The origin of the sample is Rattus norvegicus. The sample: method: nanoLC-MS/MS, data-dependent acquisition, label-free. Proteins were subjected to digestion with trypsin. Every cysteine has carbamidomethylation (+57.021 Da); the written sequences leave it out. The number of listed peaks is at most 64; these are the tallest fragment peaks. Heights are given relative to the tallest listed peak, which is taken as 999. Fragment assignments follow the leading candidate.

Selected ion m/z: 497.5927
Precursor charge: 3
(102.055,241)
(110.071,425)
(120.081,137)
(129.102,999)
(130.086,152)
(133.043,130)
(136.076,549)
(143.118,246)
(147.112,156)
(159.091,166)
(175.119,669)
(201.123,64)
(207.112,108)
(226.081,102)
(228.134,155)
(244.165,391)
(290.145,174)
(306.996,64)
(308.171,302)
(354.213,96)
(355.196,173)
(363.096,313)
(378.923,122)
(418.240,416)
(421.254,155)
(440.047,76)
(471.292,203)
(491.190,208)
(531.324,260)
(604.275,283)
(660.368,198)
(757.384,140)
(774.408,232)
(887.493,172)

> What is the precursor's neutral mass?
First m/z − 1.00728, then × 3: 1489.756 Da.

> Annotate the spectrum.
{"y(1) +R": 175.119, "y(2) +D": 290.145, "y(3) +K": 418.240, "y(4) +I": 531.324, "y(5) +E": 660.368, "y(6) +N": 774.408, "y(7) +L": 887.493, "b(4)": 491.190, "b(5) +I": 604.275, "y(6)-NH3": 757.384, "internal CSD": 363.096, "E immonium": 102.055, "C(cam) immonium": 133.043}

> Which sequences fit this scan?
1) KCSDILNEIKDR 99%

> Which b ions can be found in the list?
b4 and b5.